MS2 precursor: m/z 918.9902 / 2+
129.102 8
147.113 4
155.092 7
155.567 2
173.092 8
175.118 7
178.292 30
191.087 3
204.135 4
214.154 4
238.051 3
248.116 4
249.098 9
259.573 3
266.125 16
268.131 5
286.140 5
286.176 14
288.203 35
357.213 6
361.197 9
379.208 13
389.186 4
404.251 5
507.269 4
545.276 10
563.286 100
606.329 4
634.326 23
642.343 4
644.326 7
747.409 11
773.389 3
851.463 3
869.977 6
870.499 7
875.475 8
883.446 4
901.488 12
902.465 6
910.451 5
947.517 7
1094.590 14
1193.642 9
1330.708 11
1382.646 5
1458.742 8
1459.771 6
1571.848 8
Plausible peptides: {"HQLQHVFSLSEKDLR": "99%"}
Molecular formula: C81H129N25O24; Theoretical neutral mass: 1835.9642 Da; Precursor mass error: +0.9 ppm; Intensity explained: 34%; Protein: Zinc finger MYND domain-containing protein 10 (Zmynd10, Q99ML0); Protein's organism: Mus musculus; Neutral mass: 1835.966 Da; Residues whose order the peaks leave open: H1-Q2, S8-L9, S10-D13
Peaks accounted for: 288.20 (y(2)), 266.13 (b(2)), 1094.59 (y(9)), 379.21 (b(3)), 747.41 (y(6)), 1330.71 (y(11)), 361.20 (b(3)-H2O), 1193.64 (y(10)), 249.10 (b(2)-NH3), 1571.85 (y(13)), 644.33 (b(5)), 947.52 (y(8)), 175.12 (y(1)), 357.21 (int(KDL)), 507.27 (b(4)), 248.12 (b(2)-H2O)

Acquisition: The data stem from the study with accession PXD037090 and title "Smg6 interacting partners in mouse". organism=Mus musculus. The study asks how the NMD endonuclease SMG6 acts in male germ cells and whether it links to the chromatoid body and the piRNA pathway. Testis lysates from adult mice were immunoprecipitated with anti-SMG6, anti-SMG7 or rabbit IgG control, and the bound proteins were identified by mass spectrometry. Adult mouse testis lysate in nondenaturing buffer; IP with anti-SMG6, anti-SMG7 or rabbit IgG on Dynabeads Protein G; washed; nanoLC (C18, 30 min gradient) Orbitrap MS with HCD data-dependent acquisition. The sample: material: chromatoid body from testis; genotype: control (Smg6 floxed, Ngn3-Cre negative); extract: DDX4 immunoprecipitation (chromatoid body isolation). Cleavage enzyme: trypsin. Setup: LTQ Orbitrap Elite, HCD.